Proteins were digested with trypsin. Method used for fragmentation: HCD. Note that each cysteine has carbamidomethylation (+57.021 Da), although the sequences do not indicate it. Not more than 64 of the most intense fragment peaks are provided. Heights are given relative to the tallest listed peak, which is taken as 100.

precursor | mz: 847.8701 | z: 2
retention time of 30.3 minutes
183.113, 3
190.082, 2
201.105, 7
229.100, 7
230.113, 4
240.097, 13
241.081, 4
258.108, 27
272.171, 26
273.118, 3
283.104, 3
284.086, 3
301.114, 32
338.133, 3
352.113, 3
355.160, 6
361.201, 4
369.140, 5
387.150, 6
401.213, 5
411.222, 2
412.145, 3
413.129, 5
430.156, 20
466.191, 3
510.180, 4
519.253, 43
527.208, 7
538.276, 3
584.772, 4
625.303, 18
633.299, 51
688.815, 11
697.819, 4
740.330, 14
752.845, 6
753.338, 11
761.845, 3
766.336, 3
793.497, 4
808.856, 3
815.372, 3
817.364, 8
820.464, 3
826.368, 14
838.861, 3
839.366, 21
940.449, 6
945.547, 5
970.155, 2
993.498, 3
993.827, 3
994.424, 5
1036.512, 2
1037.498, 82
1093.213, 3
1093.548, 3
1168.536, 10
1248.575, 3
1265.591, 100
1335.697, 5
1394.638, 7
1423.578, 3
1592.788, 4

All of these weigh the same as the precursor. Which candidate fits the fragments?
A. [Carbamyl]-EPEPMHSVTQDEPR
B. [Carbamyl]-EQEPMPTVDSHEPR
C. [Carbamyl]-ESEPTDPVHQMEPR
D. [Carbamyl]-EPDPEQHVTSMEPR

B
Matched b and y ions per candidate: 4 for A, 19 for B, 5 for C and 4 for D.

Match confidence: 99%
Assigned peaks:
ion	m/z
internal PM-28	201.11
internal PM	229.10
internal QE-28	230.11
internal QE-18	240.10
internal QE	258.11
y2	272.17
a2	273.12
b2-18	283.10
b2-17	284.09
b2	301.11
internal QEP	355.16
y3	401.21
b3-18	412.15
b3-17	413.13
b3	430.16
b4-17	510.18
y9^2	519.25
b4	527.21
y4	538.28
y10^2	584.77
y5	625.30
y11^2	633.30
y12-18^2	688.82
y12^2	697.82
y6	740.33
y13-18^2	752.85
y13-17^2	753.34
y13^2	761.85
parent-18^2	838.86
parent-17^2	839.37
y8	940.45
y9	1037.50
y10	1168.54
y11-17	1248.58
y11	1265.59
y12	1394.64
b12	1423.58